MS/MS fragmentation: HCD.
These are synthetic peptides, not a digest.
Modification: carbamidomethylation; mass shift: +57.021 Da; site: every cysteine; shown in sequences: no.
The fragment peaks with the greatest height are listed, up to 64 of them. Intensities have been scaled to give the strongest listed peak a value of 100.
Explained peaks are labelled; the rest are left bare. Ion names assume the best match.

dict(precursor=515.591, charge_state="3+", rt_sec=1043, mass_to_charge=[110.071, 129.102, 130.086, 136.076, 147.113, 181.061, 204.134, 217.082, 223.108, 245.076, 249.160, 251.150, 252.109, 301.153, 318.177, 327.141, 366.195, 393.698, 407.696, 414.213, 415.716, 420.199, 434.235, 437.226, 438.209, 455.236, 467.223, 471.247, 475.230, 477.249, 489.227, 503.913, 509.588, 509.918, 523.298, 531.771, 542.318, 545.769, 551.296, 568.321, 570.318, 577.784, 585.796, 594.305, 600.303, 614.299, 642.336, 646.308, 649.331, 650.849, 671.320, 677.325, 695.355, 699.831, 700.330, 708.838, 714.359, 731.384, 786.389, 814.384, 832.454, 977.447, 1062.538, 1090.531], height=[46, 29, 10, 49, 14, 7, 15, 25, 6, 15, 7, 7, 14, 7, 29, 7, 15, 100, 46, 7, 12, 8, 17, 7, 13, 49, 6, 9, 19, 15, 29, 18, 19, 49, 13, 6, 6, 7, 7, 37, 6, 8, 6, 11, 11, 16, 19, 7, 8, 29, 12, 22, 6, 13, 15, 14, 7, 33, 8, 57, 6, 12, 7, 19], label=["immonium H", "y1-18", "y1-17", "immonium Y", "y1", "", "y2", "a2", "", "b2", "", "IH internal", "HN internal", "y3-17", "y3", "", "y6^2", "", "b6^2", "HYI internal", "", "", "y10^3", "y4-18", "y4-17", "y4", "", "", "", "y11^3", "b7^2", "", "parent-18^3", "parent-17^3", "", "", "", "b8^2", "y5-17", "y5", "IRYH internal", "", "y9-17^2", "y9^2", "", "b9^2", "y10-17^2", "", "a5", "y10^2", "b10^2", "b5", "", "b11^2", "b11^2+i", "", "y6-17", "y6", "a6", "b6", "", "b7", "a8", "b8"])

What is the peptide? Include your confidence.
DEIRYHYIHNGK (secure)